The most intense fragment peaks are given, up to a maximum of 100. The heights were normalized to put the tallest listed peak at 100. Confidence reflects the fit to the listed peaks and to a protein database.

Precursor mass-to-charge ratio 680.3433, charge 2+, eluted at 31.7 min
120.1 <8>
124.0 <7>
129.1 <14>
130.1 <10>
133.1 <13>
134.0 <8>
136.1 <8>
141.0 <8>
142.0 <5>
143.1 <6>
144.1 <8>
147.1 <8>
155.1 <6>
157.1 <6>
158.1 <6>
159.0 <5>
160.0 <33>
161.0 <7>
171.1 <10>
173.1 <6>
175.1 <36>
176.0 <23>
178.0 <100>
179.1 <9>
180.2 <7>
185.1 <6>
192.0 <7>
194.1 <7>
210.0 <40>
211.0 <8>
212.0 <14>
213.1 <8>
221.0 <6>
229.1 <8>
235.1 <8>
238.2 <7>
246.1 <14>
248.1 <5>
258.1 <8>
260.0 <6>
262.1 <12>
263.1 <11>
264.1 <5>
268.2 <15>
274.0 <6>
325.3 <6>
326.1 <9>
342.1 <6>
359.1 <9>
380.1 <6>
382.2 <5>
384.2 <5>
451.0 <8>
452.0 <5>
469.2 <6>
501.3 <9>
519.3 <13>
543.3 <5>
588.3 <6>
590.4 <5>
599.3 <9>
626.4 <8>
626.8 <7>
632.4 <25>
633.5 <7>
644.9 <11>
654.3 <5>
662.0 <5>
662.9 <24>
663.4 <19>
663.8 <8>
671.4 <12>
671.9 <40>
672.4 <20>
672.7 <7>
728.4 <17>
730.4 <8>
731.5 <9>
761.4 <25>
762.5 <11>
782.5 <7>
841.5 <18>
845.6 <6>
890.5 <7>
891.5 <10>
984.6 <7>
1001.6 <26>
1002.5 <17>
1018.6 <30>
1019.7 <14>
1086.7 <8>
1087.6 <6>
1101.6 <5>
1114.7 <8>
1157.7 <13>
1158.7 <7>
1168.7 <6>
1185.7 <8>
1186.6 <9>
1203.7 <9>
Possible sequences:
1. (cam)-QRQEELC(cam)LAR | 0.55
2. QRQE(cam)ELC(cam)LAR | 0.05
Matched peaks for the first candidate: y1+ = 175.1, y2+ = 246.1, y3+ = 359.1, y4+ = 519.3, y5+ = 632.4, y6+ = 761.4, y7+ = 890.5, y8+ = 1018.6, b4+ = 599.3, b5+ = 728.4, b6+ = 841.5, b9+ = 1185.7, y1-H2O+ = 157.1, y2-NH3+ = 229.1, b2-NH3+ = 325.3, y4-H2O+ or b7++ = 501.3, b7+ or y8-NH3+ = 1001.6, p-H2O++ = 671.4, y5+ M+1 = 633.5, y6+ M+1 = 762.5, y8+ M+1 = 1019.7

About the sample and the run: Proteolysis was carried out with trypsin. Acquired with HCD fragmentation. Fragments were measured at unit resolution, so match them within 0.5 m/z.